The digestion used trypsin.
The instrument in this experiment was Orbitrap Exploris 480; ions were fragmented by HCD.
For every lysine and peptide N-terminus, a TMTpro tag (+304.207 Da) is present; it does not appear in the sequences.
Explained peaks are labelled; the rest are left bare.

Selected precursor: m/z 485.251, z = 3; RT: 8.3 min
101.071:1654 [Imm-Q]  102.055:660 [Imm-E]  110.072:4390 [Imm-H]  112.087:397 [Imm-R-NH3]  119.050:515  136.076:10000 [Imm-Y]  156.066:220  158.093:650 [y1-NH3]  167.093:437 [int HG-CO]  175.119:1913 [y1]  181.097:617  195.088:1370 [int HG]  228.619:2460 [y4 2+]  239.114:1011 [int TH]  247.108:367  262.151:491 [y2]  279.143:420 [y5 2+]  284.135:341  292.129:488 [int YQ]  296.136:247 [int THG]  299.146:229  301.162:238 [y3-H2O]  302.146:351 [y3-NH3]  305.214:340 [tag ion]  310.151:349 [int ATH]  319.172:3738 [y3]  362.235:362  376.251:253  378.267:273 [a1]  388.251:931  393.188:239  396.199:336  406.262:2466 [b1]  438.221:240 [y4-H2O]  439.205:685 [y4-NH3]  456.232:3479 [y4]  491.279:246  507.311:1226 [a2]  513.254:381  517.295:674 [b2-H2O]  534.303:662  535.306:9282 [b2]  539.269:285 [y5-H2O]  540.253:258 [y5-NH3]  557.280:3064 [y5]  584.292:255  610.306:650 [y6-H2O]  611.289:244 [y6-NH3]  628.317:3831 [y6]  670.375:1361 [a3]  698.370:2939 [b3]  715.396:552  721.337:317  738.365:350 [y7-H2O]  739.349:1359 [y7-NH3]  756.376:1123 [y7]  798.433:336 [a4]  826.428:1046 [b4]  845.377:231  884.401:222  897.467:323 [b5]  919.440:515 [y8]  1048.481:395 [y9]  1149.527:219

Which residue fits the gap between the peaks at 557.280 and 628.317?
With a residue mass of 71.037, alanine (A) matches the gap of 71.037.

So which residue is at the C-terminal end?
Residue: arginine (R).

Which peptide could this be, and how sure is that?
{"TEYQATHGSR": "99%"}